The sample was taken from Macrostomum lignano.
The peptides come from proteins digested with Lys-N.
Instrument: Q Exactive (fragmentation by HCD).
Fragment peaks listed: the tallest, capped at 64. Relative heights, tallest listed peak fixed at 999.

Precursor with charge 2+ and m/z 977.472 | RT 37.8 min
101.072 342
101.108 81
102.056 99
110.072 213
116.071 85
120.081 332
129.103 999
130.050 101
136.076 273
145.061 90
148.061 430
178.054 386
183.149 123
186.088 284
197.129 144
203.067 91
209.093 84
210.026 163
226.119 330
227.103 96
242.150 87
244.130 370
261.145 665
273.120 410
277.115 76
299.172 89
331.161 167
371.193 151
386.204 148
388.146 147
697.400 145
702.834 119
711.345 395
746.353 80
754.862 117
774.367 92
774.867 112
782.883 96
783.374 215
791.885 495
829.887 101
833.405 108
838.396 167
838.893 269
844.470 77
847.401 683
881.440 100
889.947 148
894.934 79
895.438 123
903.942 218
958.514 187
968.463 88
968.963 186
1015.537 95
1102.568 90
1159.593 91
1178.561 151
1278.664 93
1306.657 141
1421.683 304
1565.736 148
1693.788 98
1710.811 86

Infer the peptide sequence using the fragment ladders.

At charge 2+, a precursor m/z of 977.472 gives a neutral mass of 1952.929 Da.

y ions, from the C-terminus, starting at water plus a proton (19.018):
y1 148.061: +129.043 = E
y2 261.145: +113.084 = L/I
y ion 1710.811: +1449.666 = a stretch that the mass alone does not identify
Step from the last y ion to MH+: 243.13 = perhaps D + K, or R + S (order unknown)

In the b series, reading runs from the N-terminus and begins at a proton (1.007):
b2 244.130: +243.123 = perhaps D + K, or R + S (order unknown)
b3 331.161: +87.031 = S
b ion 697.400: +366.239 = a stretch that the mass alone does not identify
b ion 844.470: +147.070 = F
b ion 958.514: +114.044 = N
b ion 1015.537: +57.023 = G
b ion 1102.568: +87.031 = S
b ion 1159.593: +57.025 = G
b ion 1306.657: +147.064 = F
b ion 1421.683: +115.026 = D
b ion 1565.736: +144.053 = perhaps G + S (order unknown)
b ion 1693.788: +128.052 = Q
Spacing between the final b ion and MH+ minus water: 242.14 = perhaps E + L/I, or K + N (order unknown)

Result: [243.123]S[366.239]FNGSGFD[144.053]QLE, incomplete where a mass is shown. Read L as L or I.

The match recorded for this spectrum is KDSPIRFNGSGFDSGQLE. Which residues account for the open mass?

- KD: calculated 243.122, observed 243.123
- PIR: calculated 366.238, observed 366.239
- SG: calculated 144.053, observed 144.053
Peptide mass: 1952.923 Da (calculated).

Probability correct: 99%
Assigned peaks: 101.072 imm. Q, 101.108 a1, 102.056 imm. E, 120.081 imm. F, 130.050 y1-H2O, 145.061 internal GS, 148.061 y1, 186.088 internal GQ, 203.067 internal DS, 226.119 b2-H2O, 227.103 b2-NH3, 242.150 internal QL, 244.130 b2, 261.145 y2, 273.120 internal SGQ, 299.172 internal GQL, 331.161 b3, 371.193 y3-H2O, 386.204 internal SGQL, 388.146 internal DSGQ, 697.400 b6, 702.834 b13-NH3 2+, 711.345 b13 2+, 746.353 b14-NH3 2+, 754.862 b14 2+, 774.367 b15-H2O 2+, 774.867 b15-H2O 2+ M+1, 783.374 b15 2+, 838.396 b16-H2O 2+, 838.893 b16-NH3 2+, 844.470 b7, 847.401 b16 2+, 894.934 b17-H2O 2+, 895.438 b17-NH3 2+, 903.942 b17 2+, 958.514 b8, 968.463 precursor-H2O 2+, 968.963 precursor-NH3 2+, 1015.537 b9, 1102.568 b10, 1159.593 b11, 1278.664 a12, 1306.657 b12, 1421.683 b13, 1565.736 b15, 1693.788 b16, 1710.811 y16